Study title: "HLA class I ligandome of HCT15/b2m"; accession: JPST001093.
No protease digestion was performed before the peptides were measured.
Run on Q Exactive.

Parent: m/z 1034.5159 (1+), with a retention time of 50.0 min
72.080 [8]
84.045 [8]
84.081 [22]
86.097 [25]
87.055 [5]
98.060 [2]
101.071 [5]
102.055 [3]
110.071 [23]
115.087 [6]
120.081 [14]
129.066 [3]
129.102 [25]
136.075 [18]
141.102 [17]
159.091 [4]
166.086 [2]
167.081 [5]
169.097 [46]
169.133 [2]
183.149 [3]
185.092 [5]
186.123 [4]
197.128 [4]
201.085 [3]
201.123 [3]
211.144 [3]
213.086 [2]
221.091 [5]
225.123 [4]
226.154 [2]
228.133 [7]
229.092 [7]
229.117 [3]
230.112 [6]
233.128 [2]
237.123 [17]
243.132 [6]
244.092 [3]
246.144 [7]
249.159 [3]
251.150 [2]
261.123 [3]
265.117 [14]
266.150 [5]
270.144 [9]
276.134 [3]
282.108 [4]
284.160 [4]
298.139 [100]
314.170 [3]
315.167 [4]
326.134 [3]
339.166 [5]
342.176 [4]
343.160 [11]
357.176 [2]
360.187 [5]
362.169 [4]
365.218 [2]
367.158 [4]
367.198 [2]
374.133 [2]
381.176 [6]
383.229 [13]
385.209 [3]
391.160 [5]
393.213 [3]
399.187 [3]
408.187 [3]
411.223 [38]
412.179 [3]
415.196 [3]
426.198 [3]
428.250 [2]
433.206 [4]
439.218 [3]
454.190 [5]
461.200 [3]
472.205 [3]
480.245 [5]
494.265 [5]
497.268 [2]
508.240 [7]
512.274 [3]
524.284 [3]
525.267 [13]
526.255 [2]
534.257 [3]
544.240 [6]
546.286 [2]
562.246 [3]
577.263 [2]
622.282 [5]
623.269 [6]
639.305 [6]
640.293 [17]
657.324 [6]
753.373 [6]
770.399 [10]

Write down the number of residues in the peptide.
Residues: 9.

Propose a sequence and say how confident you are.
{"TYPAELNNI": 0.99}

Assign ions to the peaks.
- y2, 246.144
- y3, 360.187
- y7, 770.399
- b2, 265.117
- b3, 362.169
- b4, 433.206
- b5, 562.246
- y2-H2O, 228.133
- y3-H2O, 342.176
- y7-NH3, 753.373
- b4-H2O, 415.196
- b5-H2O, 544.240
- b6-H2O, 657.324
- a2, 237.123
- a5, 534.257
- imm E-H2O, 84.045
- imm L/I, 86.097
- imm N, 87.055
- imm E, 102.055
- imm Y, 136.075

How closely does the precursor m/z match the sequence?
The calculated m/z equals 1034.5153; accordingly, the error equals +0.6 ppm.